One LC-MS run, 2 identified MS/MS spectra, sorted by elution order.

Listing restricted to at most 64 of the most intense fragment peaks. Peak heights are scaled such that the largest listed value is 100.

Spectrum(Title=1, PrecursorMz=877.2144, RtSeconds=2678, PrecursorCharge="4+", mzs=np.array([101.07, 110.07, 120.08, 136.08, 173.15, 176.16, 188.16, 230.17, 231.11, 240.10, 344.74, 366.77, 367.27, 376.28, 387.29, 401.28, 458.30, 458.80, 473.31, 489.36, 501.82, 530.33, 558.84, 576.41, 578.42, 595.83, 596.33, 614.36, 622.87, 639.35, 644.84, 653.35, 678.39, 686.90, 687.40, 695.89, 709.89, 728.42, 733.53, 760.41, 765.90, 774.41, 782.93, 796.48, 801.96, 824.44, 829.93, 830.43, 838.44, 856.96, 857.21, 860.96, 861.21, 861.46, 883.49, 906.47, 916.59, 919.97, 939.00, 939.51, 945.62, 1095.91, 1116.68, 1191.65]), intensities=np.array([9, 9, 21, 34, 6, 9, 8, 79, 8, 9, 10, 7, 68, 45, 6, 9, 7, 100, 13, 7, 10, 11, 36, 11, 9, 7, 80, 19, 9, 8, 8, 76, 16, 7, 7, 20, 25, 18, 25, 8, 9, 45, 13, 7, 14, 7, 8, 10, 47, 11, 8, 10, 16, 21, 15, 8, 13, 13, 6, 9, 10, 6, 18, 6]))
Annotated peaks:
- y1 +K(+229.16), 376.28
- y2 +K(+229.16), 733.53
- y2²⁺, 367.27
- y4 +PD, 945.62
- y4²⁺, 473.31
- y5²⁺ +G, 501.82
- y6²⁺ +G, 530.33
- y7 +G, 1116.68
- y7²⁺, 558.84
- y8²⁺ +Q, 622.87
- y9²⁺ +Q, 686.90
- b2²⁺ +(+229.16)-TK(+229.16), 344.74
- b3²⁺ +I, 401.28
- b4 +D, 916.59
- b4²⁺, 458.80
- b6 +C(+57.02)D, 1191.65
- b6²⁺, 596.33
- b7²⁺ +N, 653.35
- b8²⁺ +L, 709.89
- b9²⁺ +E, 774.41
- b10²⁺ +Q, 838.44
- b11²⁺ +Y, 919.97
- y8-NH3²⁺, 614.36
- y9-NH3²⁺, 678.39
- y12-H2O²⁺, 906.47
- b7-NH3²⁺, 644.84
- b9-NH3²⁺, 765.90
- b10-NH3²⁺, 829.93
- precursor-CH4SO⁴⁺, 860.96
- immonium Q, 101.07
- immonium F, 120.08
- immonium Y, 136.08
- tag ion, 230.17
- y9²⁺ 13C, 687.40
- b10-NH3²⁺ 13C, 830.43
- precursor-CH4SO⁴⁺ 13C, 861.21
- precursor-CH4SO⁴⁺ 13C2, 861.46
Peptide call: (+229.16)-TK(+229.16)IDC(+57.02)DNLEQYFM(+15.99)QQGGGPDK(+229.16)K(+229.16) with an M+1 precursor
Est. probability: 0.99
Matched intensity: 79%
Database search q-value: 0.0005
Precursor neutral mass: 3504.828 Da (M+1 peak)

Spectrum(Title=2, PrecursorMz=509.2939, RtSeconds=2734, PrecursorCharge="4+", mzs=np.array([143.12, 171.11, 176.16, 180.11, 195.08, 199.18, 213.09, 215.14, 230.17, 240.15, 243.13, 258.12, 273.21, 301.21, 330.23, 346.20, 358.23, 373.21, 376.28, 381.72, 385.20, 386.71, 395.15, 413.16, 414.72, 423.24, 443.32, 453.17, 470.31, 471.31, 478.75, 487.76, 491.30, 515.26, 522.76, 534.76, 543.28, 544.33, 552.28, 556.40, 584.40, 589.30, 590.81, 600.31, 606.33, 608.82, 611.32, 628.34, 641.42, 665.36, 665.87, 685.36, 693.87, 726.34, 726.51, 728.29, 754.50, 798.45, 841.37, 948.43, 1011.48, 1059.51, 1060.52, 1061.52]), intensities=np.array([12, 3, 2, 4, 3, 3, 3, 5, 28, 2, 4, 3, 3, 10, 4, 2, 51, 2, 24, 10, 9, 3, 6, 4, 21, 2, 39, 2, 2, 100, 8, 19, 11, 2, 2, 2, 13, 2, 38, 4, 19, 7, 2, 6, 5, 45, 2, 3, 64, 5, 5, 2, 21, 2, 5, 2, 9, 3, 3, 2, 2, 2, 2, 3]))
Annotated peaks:
- y1 +K(+229.16), 376.28
- y2 +D, 491.30
- y3 +D, 606.33
- y4²⁺ +R, 381.72
- b1 +(+229.16)-A, 301.21
- b2 +G, 358.23
- b3 +L, 471.31
- b4 +L, 584.40
- b5 +G, 641.42
- b6 +L, 754.50
- y3-NH3, 589.30
- y4-NH3²⁺, 373.21
- a1, 273.21
- a2, 330.23
- a3, 443.32
- a4, 556.40
- a6, 726.51
- internal-GL-CO, 143.12
- internal-GL, 171.11
- internal-LE-CO, 215.14
- internal-LE, 243.13
- tag ion, 230.17
Peptide call: (+229.16)-AGLLGLLEEM(+15.99)RDDK(+229.16)
Est. probability: 0.90
Precursor error: +11.4 ppm
Matched intensity: 61%
Precursor neutral mass: 2033.146 Da

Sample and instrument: The sample originates from Mus musculus. Sample conditions: strain: C57BL/6 background; material: tibialis anterior muscle; health: mixed: healthy and Duchenne muscular dystrophy models; time: 16 weeks of age; multiplexed genotypes: wild type, mdx, mdx52 (3 mice each); fraction: IEF fraction 65. Digestion protease: trypsin. Mass spectrometer Q Exactive, fragmentation HCD.